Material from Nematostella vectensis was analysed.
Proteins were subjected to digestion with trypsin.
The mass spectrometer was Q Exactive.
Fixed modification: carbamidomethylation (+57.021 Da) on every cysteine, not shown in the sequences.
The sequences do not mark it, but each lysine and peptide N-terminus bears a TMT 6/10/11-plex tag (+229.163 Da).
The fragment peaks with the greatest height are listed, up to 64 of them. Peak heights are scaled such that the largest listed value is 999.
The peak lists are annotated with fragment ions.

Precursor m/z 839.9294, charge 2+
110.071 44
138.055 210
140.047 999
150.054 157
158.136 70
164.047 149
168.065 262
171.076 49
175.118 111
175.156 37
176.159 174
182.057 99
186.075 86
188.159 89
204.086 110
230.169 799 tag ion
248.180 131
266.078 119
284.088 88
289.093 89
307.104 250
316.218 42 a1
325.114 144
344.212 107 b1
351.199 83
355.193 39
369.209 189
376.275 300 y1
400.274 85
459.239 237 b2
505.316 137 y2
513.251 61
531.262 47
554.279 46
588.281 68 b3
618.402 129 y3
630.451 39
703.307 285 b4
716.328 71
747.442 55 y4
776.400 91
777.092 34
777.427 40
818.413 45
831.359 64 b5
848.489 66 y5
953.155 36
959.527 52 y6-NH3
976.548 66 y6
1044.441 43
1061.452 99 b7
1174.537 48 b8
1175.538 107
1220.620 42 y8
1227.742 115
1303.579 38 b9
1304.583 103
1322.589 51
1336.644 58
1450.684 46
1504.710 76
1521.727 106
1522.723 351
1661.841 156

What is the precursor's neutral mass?
1677.844 Da, obtained as 2 × (m/z − 1.00728).

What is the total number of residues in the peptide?
A total of 10 residues.

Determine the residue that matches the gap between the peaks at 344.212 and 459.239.
Here the gap is 115.027, a match for aspartate (D) with its residue mass of 115.027.

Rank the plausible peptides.
NDEDQTEIEK
Match confidence: very high

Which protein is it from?
Ku domain-containing protein (NEMVEDRAFT_v1g245417, A7SI21), residues 98 to 107.

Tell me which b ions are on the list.
b1, b2, b3, b4, b5, b7, b8 and b9.